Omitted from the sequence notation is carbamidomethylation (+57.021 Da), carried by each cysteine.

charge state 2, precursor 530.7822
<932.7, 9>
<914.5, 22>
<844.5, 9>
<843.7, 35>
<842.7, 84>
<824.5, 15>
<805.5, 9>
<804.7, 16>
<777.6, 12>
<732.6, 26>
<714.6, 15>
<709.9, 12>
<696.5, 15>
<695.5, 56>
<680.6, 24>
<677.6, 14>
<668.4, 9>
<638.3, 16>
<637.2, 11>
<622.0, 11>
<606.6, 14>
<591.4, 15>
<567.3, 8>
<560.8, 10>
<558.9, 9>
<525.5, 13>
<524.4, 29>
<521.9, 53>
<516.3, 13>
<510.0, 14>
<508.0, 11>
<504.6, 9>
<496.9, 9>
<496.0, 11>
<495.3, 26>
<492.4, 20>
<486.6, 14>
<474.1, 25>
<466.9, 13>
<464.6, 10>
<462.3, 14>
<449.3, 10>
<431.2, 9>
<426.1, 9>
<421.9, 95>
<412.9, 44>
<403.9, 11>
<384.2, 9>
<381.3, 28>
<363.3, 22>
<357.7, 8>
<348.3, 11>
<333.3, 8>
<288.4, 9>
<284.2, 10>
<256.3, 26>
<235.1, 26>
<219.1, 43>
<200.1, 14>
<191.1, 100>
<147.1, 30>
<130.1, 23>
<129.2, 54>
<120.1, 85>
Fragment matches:
120.1 → Imm-F
129.2 → y1-H2O
147.1 → y1
191.1 → a2
219.1 → b2
284.2 → y2
348.3 → b3-H2O or y6^2
363.3 → y3-H2O
381.3 → y3
421.9 → y7^2
495.3 → y8^2
521.9 → prec-H2O^2
638.3 → y5
695.5 → y6
696.5 → y6 M+1
777.6 → b7
824.5 → y7-H2O
842.7 → y7
843.7 → y7 M+1
914.5 → b8
Possible identities:
1. AFFGKEPHK (prob. 0.99)
Mods: none; Formula: C51H73N13O12; Calculated monoisotopic mass: 1059.5502 Da; Mass error: -0.3 ppm; Intensity explained: 56%; Bonds covered: 7 of 8; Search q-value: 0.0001; Protein match: Chaperone protein DnaK (dnaK, A9W6R7); Position in protein: 350-358; Observed mass: 1059.550 Da; Order not fixed by the main ion series: K5-E6

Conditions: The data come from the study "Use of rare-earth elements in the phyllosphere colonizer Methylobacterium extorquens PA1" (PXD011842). Sample species: Methylorubrum extorquens PA1. Digestion was done with trypsin. Instrument: Orbitrap Fusion, HCD. MS2 resolution: low (0.5 m/z tolerance).